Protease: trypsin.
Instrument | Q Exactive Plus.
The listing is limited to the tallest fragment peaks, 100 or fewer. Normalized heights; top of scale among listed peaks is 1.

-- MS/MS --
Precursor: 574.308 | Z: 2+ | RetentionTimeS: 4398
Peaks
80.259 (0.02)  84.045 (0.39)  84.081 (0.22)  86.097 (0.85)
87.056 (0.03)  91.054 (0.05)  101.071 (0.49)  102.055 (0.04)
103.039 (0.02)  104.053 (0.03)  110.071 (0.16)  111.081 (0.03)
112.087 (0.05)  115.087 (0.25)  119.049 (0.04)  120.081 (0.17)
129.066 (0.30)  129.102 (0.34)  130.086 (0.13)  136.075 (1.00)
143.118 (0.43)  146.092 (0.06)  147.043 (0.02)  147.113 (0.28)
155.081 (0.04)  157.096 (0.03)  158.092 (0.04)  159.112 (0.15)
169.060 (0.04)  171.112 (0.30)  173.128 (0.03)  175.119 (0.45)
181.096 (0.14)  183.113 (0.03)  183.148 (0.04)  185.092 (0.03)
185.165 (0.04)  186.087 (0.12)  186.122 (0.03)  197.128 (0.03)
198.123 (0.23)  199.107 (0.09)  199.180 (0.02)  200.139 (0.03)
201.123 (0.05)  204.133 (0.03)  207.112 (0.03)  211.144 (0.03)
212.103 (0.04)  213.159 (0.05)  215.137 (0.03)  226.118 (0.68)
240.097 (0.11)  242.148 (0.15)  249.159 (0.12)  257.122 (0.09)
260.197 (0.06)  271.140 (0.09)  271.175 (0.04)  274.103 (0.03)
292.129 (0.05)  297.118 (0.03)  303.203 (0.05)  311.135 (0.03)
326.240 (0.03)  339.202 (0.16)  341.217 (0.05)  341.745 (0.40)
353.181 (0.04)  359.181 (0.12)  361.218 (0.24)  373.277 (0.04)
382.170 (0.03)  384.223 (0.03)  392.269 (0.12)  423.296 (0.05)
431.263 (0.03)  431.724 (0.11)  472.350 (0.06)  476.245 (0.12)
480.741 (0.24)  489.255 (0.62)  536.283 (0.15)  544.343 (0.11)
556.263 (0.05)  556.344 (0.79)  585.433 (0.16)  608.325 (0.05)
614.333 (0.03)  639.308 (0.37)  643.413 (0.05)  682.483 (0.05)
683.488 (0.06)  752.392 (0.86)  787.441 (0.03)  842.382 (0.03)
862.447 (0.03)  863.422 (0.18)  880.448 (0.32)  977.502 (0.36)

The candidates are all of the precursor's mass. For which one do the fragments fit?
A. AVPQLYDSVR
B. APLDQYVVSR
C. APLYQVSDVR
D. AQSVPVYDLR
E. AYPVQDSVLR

A = AVPQLYDSVR. b and y ions that find a matching peak: 9 for A, 2 for B, 2 for C, 1 for D and 1 for E.

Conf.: high
Identified fragments:
ion	m/z
imm(Q-NH3)	84.045
imm(L/I)	86.097
imm(Q)	101.071
imm(R-NH3)	112.087
imm(Y)	136.075
a2	143.118
y1-NH3	158.092
b2	171.112
y1	175.119
int(VP)	197.128
int(PQ-CO)	198.123
int(PQ)	226.118
int(QL)	242.148
int(PQL)	339.202
y3	361.218
y7-H2O^2+	431.724
y4	476.245
y8-NH3^2+	480.741
y8^2+	489.255
y5	639.308
y6	752.392
y7-H2O	862.447
y7-NH3	863.422
y7	880.448
y8	977.502